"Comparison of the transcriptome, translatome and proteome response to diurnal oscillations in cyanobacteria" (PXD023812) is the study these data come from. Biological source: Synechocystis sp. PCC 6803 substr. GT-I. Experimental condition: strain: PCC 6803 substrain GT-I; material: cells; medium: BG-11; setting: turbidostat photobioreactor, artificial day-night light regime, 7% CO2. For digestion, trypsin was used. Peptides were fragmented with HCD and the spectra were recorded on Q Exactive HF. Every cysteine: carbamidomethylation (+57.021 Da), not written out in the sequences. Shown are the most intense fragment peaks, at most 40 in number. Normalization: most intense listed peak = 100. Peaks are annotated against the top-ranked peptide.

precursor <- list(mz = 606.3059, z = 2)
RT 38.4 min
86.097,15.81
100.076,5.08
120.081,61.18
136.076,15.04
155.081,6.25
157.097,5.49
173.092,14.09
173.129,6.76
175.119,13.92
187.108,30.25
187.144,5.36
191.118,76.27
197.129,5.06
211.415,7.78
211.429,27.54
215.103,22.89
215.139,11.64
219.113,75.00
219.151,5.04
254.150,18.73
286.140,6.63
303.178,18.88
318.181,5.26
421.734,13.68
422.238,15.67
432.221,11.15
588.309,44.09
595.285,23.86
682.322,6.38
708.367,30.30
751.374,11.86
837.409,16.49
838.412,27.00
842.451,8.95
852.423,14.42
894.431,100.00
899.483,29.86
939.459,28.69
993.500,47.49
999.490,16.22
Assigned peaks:
y1 +R 175.119
y2 +Q 303.178
y3 +E 432.221
y4 +Y 595.285
y5 +L 708.367
y6 +E 837.409
y7 +G 894.431
y8 +V 993.500
b2 +AF 219.113
b3 +V 318.181
a2 191.118
internal-VG 157.097
internal-VGE 286.140
immonium L/I 86.097
immonium F 120.081
immonium Y 136.076
Matches: {"AFVGELYEQR": 0.99}
Mods: none | Chemical formula: C55H82N14O17 | Mass error: -0.8 ppm | Intensity explained: 58% | Backbone bonds with an ion: 8 of 9 | Protein: Sll0854 protein (sll0854, P73746) | Observed mass: 1210.597 Da